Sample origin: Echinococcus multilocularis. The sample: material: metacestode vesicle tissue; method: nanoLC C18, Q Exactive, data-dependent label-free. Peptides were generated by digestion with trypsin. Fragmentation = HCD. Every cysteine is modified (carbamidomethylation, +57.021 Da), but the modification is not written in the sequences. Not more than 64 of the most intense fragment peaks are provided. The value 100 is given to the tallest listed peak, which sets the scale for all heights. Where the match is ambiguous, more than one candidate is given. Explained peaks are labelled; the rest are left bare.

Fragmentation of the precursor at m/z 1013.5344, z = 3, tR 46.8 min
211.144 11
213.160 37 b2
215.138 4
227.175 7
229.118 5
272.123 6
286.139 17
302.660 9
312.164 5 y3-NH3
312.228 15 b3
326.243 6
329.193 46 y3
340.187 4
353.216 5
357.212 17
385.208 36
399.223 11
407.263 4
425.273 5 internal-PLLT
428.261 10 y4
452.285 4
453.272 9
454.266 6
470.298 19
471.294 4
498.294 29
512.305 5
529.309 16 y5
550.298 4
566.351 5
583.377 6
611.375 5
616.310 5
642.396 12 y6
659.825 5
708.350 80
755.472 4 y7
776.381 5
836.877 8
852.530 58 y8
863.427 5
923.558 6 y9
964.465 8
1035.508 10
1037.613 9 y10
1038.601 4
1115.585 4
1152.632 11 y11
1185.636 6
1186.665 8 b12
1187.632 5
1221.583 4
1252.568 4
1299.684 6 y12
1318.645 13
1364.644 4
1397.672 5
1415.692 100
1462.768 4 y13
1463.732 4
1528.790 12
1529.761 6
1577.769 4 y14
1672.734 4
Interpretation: IVVMSATLDAGKFQDYFDNAPLLTVPGR 0.90
PTMs: none
Mass error: +7.6 ppm
Bond coverage: 15 of 27
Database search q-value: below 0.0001
Organism: Echinococcus multilocularis
Precursor neutral mass: 3037.581 Da
Order not fixed by the main ion series: I1-V2, M4-K12, F13-Q14, P26-R28